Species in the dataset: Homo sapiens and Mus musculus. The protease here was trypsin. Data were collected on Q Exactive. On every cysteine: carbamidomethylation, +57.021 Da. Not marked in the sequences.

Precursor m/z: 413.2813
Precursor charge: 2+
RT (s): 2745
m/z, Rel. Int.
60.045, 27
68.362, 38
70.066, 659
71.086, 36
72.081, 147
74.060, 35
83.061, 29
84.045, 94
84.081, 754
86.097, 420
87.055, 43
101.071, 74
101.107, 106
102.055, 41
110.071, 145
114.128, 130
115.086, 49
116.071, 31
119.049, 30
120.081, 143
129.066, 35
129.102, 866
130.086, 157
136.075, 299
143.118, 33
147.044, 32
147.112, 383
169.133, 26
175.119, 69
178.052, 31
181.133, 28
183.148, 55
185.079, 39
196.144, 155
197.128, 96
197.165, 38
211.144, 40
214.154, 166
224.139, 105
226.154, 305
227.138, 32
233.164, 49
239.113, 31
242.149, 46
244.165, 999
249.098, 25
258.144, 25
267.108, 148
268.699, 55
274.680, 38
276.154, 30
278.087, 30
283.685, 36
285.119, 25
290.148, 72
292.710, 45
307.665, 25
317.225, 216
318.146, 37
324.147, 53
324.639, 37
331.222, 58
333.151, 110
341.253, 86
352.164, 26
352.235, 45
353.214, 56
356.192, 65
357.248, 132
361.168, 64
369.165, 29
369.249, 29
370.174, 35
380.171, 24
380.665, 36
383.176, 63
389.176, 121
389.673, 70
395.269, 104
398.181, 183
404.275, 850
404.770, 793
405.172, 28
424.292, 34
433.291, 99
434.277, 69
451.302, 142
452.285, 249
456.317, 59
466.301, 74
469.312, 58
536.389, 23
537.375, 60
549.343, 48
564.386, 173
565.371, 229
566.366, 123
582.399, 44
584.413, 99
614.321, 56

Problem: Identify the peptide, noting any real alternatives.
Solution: QIKVIPK
Reliability: 0.99

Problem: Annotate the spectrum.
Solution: {"70.066": "Imm-P", "72.081": "Imm-V", "84.045": "Imm-Q-NH3", "84.081": "Imm-K-NH3", "86.097": "Imm-L/I", "101.071": "a1", "101.107": "Imm-K", "129.102": "y1-H2O", "130.086": "y1-NH3", "147.112": "y1", "183.148": "int. IP-CO", "211.144": "int. IP", "214.154": "a2", "224.139": "b2-H2O", "226.154": "b4-H2O 2+", "227.138": "y2-NH3", "242.149": "b2", "244.165": "y2", "292.710": "y5 2+", "331.222": "b6-H2O 2+", "341.253": "int. IKV", "352.235": "b3-H2O", "353.214": "b3-NH3", "357.248": "y3", "404.275": "precursor-H2O 2+", "404.770": "precursor-NH3 2+", "451.302": "b4-H2O", "452.285": "b4-NH3", "456.317": "y4", "469.312": "b4", "564.386": "b5-H2O", "565.371": "b5-NH3", "582.399": "b5", "584.413": "y5"}

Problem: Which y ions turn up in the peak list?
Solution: y1, y2, y3, y4 and y5.

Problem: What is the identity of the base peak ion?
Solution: m/z 244.165 is identified as y2, representing the last 2 residues (PK), charge 1+.

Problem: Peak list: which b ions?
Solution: b2, b4 and b5.

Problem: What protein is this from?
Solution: Polyadenylate-binding protein 2 (PABPN1, Q86U42, Homo sapiens), residues 241 to 247 (not unique: other genes encoding it, 3).